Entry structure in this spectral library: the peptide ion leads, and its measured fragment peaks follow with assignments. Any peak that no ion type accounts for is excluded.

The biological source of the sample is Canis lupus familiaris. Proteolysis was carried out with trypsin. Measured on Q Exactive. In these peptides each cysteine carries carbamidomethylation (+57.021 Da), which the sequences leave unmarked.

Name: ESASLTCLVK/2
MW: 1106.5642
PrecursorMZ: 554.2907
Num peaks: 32
102.056 27 a1
129.102 23 y1-H2O
130.086 37 y1-NH3
131.082 40 internal SA-CO
133.044 5 immonium C(cam)
141.066 13 internal SA-H2O
147.113 48 y1
159.077 23 internal SA
173.129 44 internal SL-CO
189.087 41 a2
199.072 52 b2-H2O
201.124 15 internal SL
217.082 16 b2
246.128 9 internal CL-CO
246.182 29 y2
262.085 31 internal TC
270.108 18 b3-H2O
274.122 10 internal CL
357.140 20 b4-H2O
359.266 19 y3
373.191 10 internal CLV
375.170 44 internal LTC
401.727 4 y7-H2O++
462.202 5 internal SLTC
470.227 5 b5-H2O
474.237 11 internal TCLV
488.251 5 internal LTCL
519.297 33 y4
620.345 100 y5
733.428 42 y6
820.461 54 y7
891.495 31 y8
Probability correct: 99%